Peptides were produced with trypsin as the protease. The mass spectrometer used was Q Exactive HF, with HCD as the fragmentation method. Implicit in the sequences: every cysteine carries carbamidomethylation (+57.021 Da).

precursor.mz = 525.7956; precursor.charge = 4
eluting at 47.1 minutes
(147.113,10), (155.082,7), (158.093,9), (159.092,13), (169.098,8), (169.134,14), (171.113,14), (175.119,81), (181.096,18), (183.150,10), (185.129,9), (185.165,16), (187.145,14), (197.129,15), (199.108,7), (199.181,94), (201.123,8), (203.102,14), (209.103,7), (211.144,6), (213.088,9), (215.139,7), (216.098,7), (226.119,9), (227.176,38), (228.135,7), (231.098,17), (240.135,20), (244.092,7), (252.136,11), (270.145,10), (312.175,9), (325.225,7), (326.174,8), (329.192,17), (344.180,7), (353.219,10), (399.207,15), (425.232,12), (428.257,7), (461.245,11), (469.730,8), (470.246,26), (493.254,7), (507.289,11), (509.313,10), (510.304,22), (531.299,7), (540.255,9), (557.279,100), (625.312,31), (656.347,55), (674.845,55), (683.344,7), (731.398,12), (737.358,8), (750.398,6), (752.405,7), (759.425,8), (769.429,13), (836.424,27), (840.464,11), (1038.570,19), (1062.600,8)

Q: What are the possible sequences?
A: LLTELAAHNVPTALVSASHR
Probability correct: 99%

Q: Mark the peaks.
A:
- 158.093: y1-NH3
- 169.134: int(VP-CO)
- 171.113: int(PT-CO)
- 175.119: y1
- 181.096: int(PT-H2O)
- 185.129: int(LA)
- 187.145: int(LT-CO)
- 197.129: int(VP)
- 199.108: int(PT)
- 199.181: a2
- 203.102: int(TE-CO)
- 209.103: int(AH)
- 213.088: int(TE-H2O)
- 215.139: int(LT)
- 227.176: b2
- 231.098: int(TE)
- 252.136: int(PTA-H2O)
- 270.145: int(PTA)
- 312.175: y2
- 344.180: int(LTE)
- 399.207: y3
- 470.246: y4
- 540.255: y5-NH3
- 557.279: y5
- 656.347: y6
- 752.405: y7-NH3
- 769.429: y7
- 840.464: y8
- 1038.570: y10
- 1062.600: b10

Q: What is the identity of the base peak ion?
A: Peak at m/z 557.279, assigned y5: the last 5 residues (SASHR), charge 1+.

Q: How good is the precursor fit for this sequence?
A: Theoretical m/z = 525.7945, thus error = +2.2 ppm.

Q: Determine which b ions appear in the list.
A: b2 and b10.